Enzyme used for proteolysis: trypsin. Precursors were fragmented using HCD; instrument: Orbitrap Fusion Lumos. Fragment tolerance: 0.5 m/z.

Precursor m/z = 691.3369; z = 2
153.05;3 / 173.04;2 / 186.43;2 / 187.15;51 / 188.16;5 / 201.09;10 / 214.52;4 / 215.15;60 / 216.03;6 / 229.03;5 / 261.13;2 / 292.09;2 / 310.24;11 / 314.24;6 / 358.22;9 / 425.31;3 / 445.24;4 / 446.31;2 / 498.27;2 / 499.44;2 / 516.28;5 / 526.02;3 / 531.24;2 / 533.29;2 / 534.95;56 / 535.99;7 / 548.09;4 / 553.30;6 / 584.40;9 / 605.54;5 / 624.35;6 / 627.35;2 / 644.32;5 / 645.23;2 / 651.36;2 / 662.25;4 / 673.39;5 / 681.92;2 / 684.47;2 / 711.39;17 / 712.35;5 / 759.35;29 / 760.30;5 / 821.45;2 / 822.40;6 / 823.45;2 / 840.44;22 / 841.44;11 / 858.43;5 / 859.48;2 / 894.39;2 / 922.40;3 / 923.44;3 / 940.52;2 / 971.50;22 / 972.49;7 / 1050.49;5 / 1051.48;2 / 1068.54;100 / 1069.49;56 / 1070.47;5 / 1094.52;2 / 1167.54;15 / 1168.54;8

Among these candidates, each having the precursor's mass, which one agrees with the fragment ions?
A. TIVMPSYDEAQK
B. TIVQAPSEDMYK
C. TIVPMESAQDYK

The peptide is TIVPMESAQDYK (C).

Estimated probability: 99%
Assigned peaks:
- y2, 310.24
- y3, 425.31
- y4, 553.30
- y5, 624.35
- y6, 711.39
- y7, 840.44
- y8, 971.50
- y9, 1068.54
- y9²⁺, 534.95
- y10, 1167.54
- y10²⁺, 584.40
- b2, 215.15
- b3, 314.24
- y7-H2O, 822.40
- y9-H2O, 1050.49
- b9-NH3, 940.52
- a2, 187.15
- y6 isotope, 712.35
- y7 isotope, 841.44
- y8 isotope, 972.49
- y9 isotope, 1069.49
- y10 isotope, 1168.54